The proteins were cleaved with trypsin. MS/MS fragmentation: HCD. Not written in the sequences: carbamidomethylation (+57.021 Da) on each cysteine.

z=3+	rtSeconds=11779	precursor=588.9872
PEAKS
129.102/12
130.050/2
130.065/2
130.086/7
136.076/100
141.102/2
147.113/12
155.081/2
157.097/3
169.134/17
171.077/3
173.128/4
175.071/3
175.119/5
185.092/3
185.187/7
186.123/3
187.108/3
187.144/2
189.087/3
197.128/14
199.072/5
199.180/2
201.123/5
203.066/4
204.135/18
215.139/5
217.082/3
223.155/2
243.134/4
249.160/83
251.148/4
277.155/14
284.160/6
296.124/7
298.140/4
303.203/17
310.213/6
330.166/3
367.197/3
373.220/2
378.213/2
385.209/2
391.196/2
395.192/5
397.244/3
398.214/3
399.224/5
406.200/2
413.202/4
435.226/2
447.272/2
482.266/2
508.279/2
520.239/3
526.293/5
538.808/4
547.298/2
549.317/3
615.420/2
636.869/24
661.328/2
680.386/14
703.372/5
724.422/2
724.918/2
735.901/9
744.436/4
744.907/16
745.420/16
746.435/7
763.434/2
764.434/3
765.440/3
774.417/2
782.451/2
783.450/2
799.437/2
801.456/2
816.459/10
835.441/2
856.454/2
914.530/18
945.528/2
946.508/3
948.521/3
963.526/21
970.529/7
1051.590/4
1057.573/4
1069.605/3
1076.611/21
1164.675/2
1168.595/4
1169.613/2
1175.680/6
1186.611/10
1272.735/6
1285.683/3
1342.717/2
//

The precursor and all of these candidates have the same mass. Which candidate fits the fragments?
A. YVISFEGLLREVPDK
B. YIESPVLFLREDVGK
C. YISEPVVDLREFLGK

Option B.

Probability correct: 99%
Peak identities: 129.102 y1-18, 130.086 y1-17, 136.076 immonium Y, 147.113 y1, 157.097 int(VG), 169.134 int(PV-28), 185.092 int(SP), 186.123 y2-18, 187.108 y2-17, 189.087 int(ES-28), 197.128 int(PV), 199.072 int(ES-18), 204.135 y2, 215.139 int(IE-28), 217.082 int(ES), 243.134 int(IE), 249.160 a2, 277.155 b2, 284.160 int(SPV), 303.203 y3, 310.213 int(PVL), 330.166 int(IES), 397.244 int(SPVL), 406.200 b3, 413.202 int(ESPV), 482.266 y8^2, 538.808 y9^2, 636.869 y11^2, 680.386 y12^2, 703.372 y6, 735.901 y13-18^2, 744.907 y13^2, 799.437 y7-17, 801.456 y14^2, 816.459 y7, 946.508 y8-17, 963.526 y8, 1076.611 y9, 1175.680 y10, 1272.735 y11